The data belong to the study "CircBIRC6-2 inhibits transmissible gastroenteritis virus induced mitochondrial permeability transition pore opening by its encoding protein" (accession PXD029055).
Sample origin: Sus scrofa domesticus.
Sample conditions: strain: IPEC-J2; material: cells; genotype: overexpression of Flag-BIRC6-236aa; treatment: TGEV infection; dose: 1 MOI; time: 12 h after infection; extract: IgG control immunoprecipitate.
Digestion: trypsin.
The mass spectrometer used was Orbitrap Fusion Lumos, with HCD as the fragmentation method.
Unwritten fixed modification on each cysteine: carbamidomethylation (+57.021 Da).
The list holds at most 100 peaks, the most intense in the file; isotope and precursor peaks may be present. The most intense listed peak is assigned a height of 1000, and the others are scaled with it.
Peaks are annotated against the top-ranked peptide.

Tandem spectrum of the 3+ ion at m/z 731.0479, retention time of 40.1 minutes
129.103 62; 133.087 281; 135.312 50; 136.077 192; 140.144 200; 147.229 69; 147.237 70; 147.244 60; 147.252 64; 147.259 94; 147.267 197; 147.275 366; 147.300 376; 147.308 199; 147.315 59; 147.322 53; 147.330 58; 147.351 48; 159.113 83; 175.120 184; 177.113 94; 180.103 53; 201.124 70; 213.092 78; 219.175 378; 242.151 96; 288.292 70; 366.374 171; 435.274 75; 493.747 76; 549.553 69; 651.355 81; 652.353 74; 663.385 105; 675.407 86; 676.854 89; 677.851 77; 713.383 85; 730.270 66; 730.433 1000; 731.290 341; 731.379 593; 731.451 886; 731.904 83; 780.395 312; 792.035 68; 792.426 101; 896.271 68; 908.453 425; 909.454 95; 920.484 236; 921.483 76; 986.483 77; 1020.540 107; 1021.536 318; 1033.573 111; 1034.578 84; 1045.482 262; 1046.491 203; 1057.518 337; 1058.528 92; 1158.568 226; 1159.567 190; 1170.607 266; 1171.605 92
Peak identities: y1 +R 175.120; y3 +FL 435.274; y5 +TD 651.355; y6 +E 780.395; y7 +Q 908.453; y8 +I 1021.536; b9 986.483; b9^2 493.747; b10 +A 1057.518; b11 +L 1170.607; y7+i 909.454; b10+i 1058.528; b11+i 1171.605
Peptide: KSDLEANVEALIQETDFLR - highly likely, 90%
Modifications: none; Monoisotopic mass: 2190.1168 Da; Precursor mass error: +2.3 ppm; Explained intensity: 21%; Measured neutral mass: 2190.122 Da; Residues the ladder does not order: K1-E9, T15-D16, F17-L18